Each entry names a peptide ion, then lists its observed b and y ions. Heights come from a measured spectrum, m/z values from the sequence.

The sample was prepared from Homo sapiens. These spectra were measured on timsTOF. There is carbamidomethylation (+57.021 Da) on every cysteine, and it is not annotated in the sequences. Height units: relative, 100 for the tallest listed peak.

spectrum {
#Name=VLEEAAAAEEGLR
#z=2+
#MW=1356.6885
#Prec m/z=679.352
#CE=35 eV
idx	Mass	Abundance	ion
1	213.160	23	b2
2	342.202	44	b3
3	345.224	35	y3
4	471.245	38	b4
5	474.267	73	y4
6	542.282	26	b5
7	603.310	40	y5
8	613.319	12	b6
9	674.347	35	y6
10	684.356	30	b7
11	745.384	58	y7
12	755.393	25	b8
13	816.421	65	y8
14	884.436	49	b9
15	887.458	55	y9
16	1013.479	8	b10
17	1016.501	9	y10
18	1145.543	100	y11
19	1258.627	17	y12
}

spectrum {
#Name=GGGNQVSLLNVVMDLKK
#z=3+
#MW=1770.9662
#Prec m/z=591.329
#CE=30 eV
idx	Mass	Abundance	ion
1	275.208	41	y2
2	388.292	24	y3
3	414.173	39	b5
4	473.773	45	y8^2+
5	503.319	41	y4
6	513.242	23	b6
7	530.315	35	y9^2+
8	586.857	37	y10^2+
9	600.274	55	b7
10	630.373	78	y11^2+
11	634.359	97	y5
12	679.907	100	y12^2+
13	713.358	37	b8
14	733.428	84	y6
15	743.937	30	y13^2+
16	800.958	41	y14^2+
17	813.438	30	b16^2+
18	826.442	36	b9
19	829.469	62	y15^2+
20	832.496	33	y7
21	940.485	24	b10
22	946.539	28	y8
23	1039.553	35	b11
24	1059.623	54	y9
25	1259.739	14	y11
}

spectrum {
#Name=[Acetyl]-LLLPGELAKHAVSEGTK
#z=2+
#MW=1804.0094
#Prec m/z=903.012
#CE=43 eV
idx	Mass	Abundance	ion
1	248.160	37	y2
2	305.182	56	y3
3	521.257	70	y5
4	620.325	100	y6
5	691.362	39	y7
6	828.421	31	y8
7	977.603	61	b9
8	1284.767	27	b12
}

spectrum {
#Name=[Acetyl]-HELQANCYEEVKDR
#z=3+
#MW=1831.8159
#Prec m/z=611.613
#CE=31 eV
idx	Mass	Abundance	ion
1	275.635	42	b4^2+
2	290.146	25	y2
3	309.119	49	b2
4	368.175	100	b6^2+
5	418.241	26	y3
6	422.203	18	b3
7	448.190	31	b7^2+
8	469.733	52	y7^2+
9	517.309	53	y4
10	549.748	25	y8^2+
11	550.262	14	b4
12	594.243	38	b9^2+
13	606.769	34	y9^2+
14	621.299	37	b5
15	642.288	81	y10^2+
16	646.352	67	y5
17	706.317	68	y11^2+
18	735.342	24	b6
19	762.859	37	y12^2+
20	775.394	78	y6
21	827.380	79	y13^2+
22	829.859	40	b13^2+
23	895.373	40	b7
24	938.458	28	y7
25	1058.436	13	b8
26	1098.488	30	y8
27	1187.479	17	b9
28	1212.531	16	y9
29	1283.568	25	y10
30	1415.590	14	b11
}

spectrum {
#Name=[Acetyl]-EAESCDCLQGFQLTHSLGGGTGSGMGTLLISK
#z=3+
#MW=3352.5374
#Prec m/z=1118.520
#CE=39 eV
idx	Mass	Abundance	ion
1	234.145	88	y2
2	347.229	53	y3
3	372.140	100	b3
4	459.172	82	b4
5	460.313	53	y4
6	573.397	42	y5
7	611.329	61	y13^2+
8	619.203	48	b5
9	639.840	56	y14^2+
10	668.350	95	y15^2+
11	674.445	78	y6
12	731.466	24	y7
13	734.230	39	b6
14	768.409	37	y17^2+
15	836.938	62	y18^2+
16	887.462	48	y19^2+
17	894.260	48	b7
18	919.528	46	y9
19	944.004	62	y20^2+
20	1006.560	34	y10
21	1007.344	71	b8
22	1008.033	89	y21^2+
23	1009.933	57	b17^2+
24	1038.443	52	b18^2+
25	1063.582	36	y11
26	1066.954	75	b19^2+
27	1081.567	25	y22^2+
28	1110.078	55	y23^2+
29	1135.403	23	b9
30	1145.989	32	b21^2+
31	1164.629	32	y12
32	1174.107	64	y24^2+
33	1192.425	55	b10
34	1218.016	44	b23^2+
35	1221.651	50	y13
36	1230.649	50	y25^2+
37	1246.526	25	b24^2+
38	1310.665	25	y26^2+
39	1335.694	30	y15
40	1339.493	27	b11
41	1368.178	23	y27^2+
42	1391.081	29	b27^2+
43	1447.623	55	b28^2+
44	1448.193	19	y28^2+
45	1467.552	25	b12
46	1491.710	35	y29^2+
47	1504.165	51	b29^2+
48	1556.231	29	y30^2+
49	1560.707	19	b30^2+
50	1580.636	63	b13
51	1681.683	41	b14
}

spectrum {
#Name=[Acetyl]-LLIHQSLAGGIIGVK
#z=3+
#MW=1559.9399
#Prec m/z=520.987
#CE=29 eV
idx	Mass	Abundance	ion
1	303.203	22	y3
2	367.713	63	b6^2+
3	382.270	61	b3
4	416.287	43	y4
5	459.774	27	b8^2+
6	488.285	74	b9^2+
7	519.329	31	b4
8	573.338	53	b11^2+
9	586.392	33	y6
10	590.346	42	y12^2+
11	643.414	100	y7
12	646.888	50	y13^2+
13	647.388	30	b5
14	703.430	46	y14^2+
15	714.451	29	y8
16	734.420	19	b6
17	827.535	16	y9
18	847.504	31	b7
19	914.567	37	y10
20	1032.584	22	b10
21	1042.625	27	y11
}

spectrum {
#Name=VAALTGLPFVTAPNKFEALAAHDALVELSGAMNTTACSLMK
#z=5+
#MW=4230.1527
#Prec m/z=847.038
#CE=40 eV
idx	Mass	Abundance	ion
1	355.234	25	b4
2	456.282	33	b5
3	478.269	57	y4
4	513.303	38	b6
5	578.762	58	y10^2+
6	626.387	57	b7
7	638.300	53	y5
8	686.307	59	y13^2+
9	709.337	48	y6
10	810.385	100	y7
11	911.432	26	y8
12	913.446	27	y17^2+
13	1025.475	51	y9
14	1156.516	72	y10
15	1203.644	25	b24^2+
16	1284.574	23	y12
}

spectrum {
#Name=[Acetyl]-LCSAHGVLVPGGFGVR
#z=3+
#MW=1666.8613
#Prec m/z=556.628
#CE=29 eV
idx	Mass	Abundance	ion
1	316.133	20	b2
2	331.209	38	y3
3	334.645	61	b6^2+
4	345.190	78	y7^2+
5	384.179	65	b7^2+
6	440.721	59	b8^2+
7	478.277	21	y4
8	535.299	34	y5
9	592.320	57	y6
10	611.261	52	b5
11	668.282	37	b6
12	669.337	51	b13^2+
13	689.373	100	y7
14	756.891	70	y15^2+
15	767.350	27	b7
16	788.441	21	y8
17	880.435	42	b8
18	901.525	31	y9
19	979.503	79	b9
20	1000.594	18	y10
}

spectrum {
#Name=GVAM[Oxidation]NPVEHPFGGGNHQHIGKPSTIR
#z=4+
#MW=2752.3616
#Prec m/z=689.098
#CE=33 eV
idx	Mass	Abundance	ion
1	228.134	46	b3
2	379.730	46	y7^2+
3	389.251	42	y3
4	436.272	42	y8^2+
5	504.801	100	y9^2+
6	568.830	32	y10^2+
7	573.336	65	y5
8	598.282	13	b11^2+
9	685.334	53	b7
10	701.430	25	y6
11	751.403	43	y14^2+
12	758.452	38	y7
13	871.536	35	y8
14	901.974	36	y17^2+
15	970.504	25	y18^2+
16	1008.595	25	y9
17	1136.653	33	y10
}